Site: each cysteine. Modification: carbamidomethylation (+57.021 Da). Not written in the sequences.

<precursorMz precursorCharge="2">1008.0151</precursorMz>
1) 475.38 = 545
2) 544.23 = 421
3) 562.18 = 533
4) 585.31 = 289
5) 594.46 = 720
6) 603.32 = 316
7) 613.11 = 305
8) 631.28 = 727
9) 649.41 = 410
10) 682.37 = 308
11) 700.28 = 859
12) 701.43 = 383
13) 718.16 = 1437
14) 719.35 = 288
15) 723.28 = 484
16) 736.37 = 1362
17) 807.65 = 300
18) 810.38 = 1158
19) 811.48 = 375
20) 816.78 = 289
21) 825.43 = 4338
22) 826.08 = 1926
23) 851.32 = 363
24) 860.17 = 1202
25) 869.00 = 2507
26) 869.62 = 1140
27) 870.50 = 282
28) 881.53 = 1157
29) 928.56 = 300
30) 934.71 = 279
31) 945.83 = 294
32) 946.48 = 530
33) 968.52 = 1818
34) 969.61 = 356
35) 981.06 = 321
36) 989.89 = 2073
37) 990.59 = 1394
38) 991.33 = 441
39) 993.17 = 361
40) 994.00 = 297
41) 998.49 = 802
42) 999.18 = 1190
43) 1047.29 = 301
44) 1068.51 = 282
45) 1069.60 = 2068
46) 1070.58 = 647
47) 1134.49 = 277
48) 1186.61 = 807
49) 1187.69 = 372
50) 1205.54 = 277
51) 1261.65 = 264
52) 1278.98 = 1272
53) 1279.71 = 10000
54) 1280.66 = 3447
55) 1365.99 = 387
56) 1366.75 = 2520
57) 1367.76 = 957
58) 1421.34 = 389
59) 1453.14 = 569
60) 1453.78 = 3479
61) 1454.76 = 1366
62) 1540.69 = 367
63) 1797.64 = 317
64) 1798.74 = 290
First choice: YDSPVSSPITSASELGSIAK(+6)
Estimated confidence: 99%
Formula: C81[13C]6H141N21O33 | Calculated monoisotopic mass: 2014.0202 Da | Mass error: -2.3 ppm | Share of listed intensity explained: 68% | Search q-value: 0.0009 | Organism: Saccharomyces cerevisiae
Peak labels: 544.23 b(5)-H2O, 562.18 b(5), 594.46 y(6), 631.28 b(6)-H2O, 649.41 b(6), 736.37 b(7), 810.38 y(8), 811.48 y(8) M+1, 825.43 y(17)(2+), 860.17 y(18)-H2O(2+), 869.00 y(18)(2+), 881.53 y(9), 928.56 b(9)-H2O, 946.48 b(9), 968.52 y(10), 969.61 y(10) M+1, 999.18 precursor-H2O(2+), 1069.60 y(11), 1070.58 y(11) M+1, 1134.49 b(11), 1205.54 b(12), 1261.65 y(13)-H2O, 1279.71 y(13), 1280.66 y(13) M+1, 1366.75 y(14), 1367.76 y(14) M+1, 1453.78 y(15), 1454.76 y(15) M+1

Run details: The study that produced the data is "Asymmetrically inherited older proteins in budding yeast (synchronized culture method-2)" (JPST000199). The sample material stems from Saccharomyces cerevisiae. Conditions of this sample: run type: fraction series; material: mother cells; time: one synchronized cell cycle from virgin G1 cells; fraction: 3. Digestion of the proteins employed trypsin. Acquisition was done on LTQ Orbitrap. Fragment masses are of low resolution, good to about 0.5 m/z.